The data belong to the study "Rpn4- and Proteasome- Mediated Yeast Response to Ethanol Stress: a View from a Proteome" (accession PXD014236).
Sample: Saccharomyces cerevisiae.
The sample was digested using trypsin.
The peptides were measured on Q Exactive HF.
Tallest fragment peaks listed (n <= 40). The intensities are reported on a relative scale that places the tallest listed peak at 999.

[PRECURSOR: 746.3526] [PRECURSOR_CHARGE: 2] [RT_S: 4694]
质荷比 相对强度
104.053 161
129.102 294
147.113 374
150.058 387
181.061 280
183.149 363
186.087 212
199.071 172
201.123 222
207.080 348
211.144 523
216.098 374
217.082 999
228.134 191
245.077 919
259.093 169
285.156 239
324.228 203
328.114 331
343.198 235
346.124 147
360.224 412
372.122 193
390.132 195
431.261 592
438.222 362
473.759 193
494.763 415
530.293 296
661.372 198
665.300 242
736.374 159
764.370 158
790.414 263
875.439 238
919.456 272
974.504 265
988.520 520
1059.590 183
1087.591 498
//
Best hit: DETNLEEMVANVK - firm, 99%
PTMs: none
Elemental formula: C61H102N16O25S
Theoretical neutral mass: 1490.6923 Da
Precursor mass error: -1.1 ppm
Share of listed intensity explained: 46%
Cleavages seen: 8 of 12
Precursor neutral mass: 1490.691 Da
Order taken from the database: D1-E2, N4-L5, M8-V9, N11-V12
Matched peaks: y1+ = 147.113, y3+ = 360.224, y4+ = 431.261, y6+ = 661.372, y7+ = 790.414, y8+ = 919.456, b2+ = 245.077, b3+ = 346.124, y1-H2O+ = 129.102, y3-NH3+ = 343.198, b3-H2O+ = 328.114, a2+ = 217.082, internal VAN = 285.156, internal EEM-H2O = 372.122, internal EEM = 390.132, immonium M = 104.053